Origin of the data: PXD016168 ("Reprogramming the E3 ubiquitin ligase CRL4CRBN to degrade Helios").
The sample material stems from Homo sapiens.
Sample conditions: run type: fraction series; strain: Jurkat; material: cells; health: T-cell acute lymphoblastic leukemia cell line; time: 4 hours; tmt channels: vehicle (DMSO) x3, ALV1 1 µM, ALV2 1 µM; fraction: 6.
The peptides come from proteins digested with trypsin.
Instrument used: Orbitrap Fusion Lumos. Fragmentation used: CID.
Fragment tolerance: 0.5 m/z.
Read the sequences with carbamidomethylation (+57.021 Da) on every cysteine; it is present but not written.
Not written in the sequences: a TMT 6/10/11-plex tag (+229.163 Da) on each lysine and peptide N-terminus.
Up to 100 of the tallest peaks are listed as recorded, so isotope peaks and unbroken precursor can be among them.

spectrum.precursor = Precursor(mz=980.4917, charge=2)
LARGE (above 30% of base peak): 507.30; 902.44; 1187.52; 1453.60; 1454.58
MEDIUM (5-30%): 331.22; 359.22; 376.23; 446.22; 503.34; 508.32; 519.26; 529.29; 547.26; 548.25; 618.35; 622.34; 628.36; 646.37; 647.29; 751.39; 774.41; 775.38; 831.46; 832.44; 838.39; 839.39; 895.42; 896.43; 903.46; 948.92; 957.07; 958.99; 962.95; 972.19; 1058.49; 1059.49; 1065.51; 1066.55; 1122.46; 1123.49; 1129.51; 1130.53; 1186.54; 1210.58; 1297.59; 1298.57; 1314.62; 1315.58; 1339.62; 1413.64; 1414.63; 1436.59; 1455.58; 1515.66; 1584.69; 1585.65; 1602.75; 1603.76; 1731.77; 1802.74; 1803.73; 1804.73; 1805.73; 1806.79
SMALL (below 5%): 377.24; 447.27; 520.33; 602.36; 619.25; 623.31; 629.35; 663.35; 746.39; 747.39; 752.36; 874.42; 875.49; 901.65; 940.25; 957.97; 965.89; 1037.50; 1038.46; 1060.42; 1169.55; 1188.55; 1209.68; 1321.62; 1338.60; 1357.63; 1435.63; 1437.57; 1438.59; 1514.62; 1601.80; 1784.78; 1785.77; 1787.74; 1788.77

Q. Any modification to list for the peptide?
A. No modification to report.

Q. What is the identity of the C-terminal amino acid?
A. The residue is lysine (K).

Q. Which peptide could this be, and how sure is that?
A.
1. ESTVQGAYGSEDMK 0.99

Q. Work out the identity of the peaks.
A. 507.30 = y(2), 902.44 = b(7), 1453.60 = b(12), 1186.54 = y(9), 774.41 = b(5), 895.42 = y(6), 508.32 = y(2) M+1, 646.37 = b(4), 547.26 = b(3), 1058.49 = y(7), 1297.59 = y(10)-NH3, 1065.51 = b(8), 831.46 = b(6), 1314.62 = y(10), 359.22 = b(1), 647.29 = b(4) M+1, 622.34 = y(3), 446.22 = b(2), 1129.51 = y(8), 618.35 = a(4), 548.25 = b(3) M+1, 376.23 = y(1), 628.36 = b(4)-H2O, 838.39 = y(5), 529.29 = b(3)-H2O, 331.22 = a(1), 1413.64 = y(11), 1122.46 = b(9), 519.26 = a(3), 1436.59 = b(12)-NH3, 751.39 = y(4), 874.42 = a(7), 1338.60 = b(11), 623.31 = y(3) M+1, 1601.80 = y(13), 746.39 = a(5), 1437.57 = b(12)-NH3 M+1, 1169.55 = y(9)-NH3, 1037.50 = a(8), 752.36 = y(4) M+1, 1514.62 = y(12), 1209.68 = b(10), 377.24 = y(1) M+1, 447.27 = b(2) M+1, 1435.63 = b(12)-H2O, 1321.62 = b(11)-NH3

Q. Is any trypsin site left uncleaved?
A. No, none.